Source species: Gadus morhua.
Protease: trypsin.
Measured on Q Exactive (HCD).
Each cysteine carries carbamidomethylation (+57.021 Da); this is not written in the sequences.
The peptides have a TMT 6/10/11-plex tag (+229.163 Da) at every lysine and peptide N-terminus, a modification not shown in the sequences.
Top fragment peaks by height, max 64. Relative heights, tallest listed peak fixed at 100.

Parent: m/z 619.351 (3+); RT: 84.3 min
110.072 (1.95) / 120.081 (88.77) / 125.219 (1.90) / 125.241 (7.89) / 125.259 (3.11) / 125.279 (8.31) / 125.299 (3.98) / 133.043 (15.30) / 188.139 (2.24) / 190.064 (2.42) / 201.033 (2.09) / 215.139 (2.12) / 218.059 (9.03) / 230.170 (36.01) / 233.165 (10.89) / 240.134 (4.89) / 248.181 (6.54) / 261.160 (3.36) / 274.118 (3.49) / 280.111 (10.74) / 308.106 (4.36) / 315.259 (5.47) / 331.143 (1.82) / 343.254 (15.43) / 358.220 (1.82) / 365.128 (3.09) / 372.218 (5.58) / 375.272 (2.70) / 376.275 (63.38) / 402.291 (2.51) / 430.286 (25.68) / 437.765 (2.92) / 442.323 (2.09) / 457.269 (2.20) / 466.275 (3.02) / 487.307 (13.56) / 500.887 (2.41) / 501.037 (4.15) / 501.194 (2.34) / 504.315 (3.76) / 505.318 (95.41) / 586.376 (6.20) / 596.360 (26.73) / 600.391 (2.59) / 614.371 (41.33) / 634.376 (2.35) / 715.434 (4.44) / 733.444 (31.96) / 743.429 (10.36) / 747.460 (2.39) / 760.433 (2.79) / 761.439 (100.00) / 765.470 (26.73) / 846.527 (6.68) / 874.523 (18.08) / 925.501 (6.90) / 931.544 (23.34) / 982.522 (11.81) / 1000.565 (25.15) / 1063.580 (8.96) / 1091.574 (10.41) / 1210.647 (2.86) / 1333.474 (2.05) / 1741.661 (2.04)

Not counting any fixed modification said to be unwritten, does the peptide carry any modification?
No modification to report.

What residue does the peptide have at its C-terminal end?
The residue is lysine (K).

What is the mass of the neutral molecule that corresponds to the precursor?
It is 1855.031 Da, since (m/z − 1.00728) × 3 gives that value.

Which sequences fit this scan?
LSPSFLGCFLEK 0.99

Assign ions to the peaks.
376.28: y1, 505.32: y2, 765.47: y4, 925.50: y5, 982.52: y6, 343.25: b1, 430.29: b2, 614.37: b4, 761.44: b5, 874.52: b6, 931.54: b7, 1091.57: b8, 487.31: y2-18, 600.39: y3-18, 747.46: y4-18, 596.36: b4-18, 743.43: b5-18, 315.26: a1, 402.29: a2, 586.38: a4, 733.44: a5, 846.53: a6, 1063.58: a8, 190.06: internal-GC-28, 218.06: internal-GC, 233.17: internal-FL-28, 261.16: internal-FL, 280.11: internal-CF-28, 308.11: internal-CF, 331.14: internal-LGC, 365.13: internal-GCF, 120.08: Imm-F, 133.04: Imm-C(cam), 230.17: whole tag

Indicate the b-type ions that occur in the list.
b1, b2, b4, b5, b6, b7 and b8.

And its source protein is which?
long-chain-fatty-acid--CoA ligase (A0A8C5F929), residues 71 to 82 (other genes whose proteins hold it: 6).

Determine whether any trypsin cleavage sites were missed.
None were missed.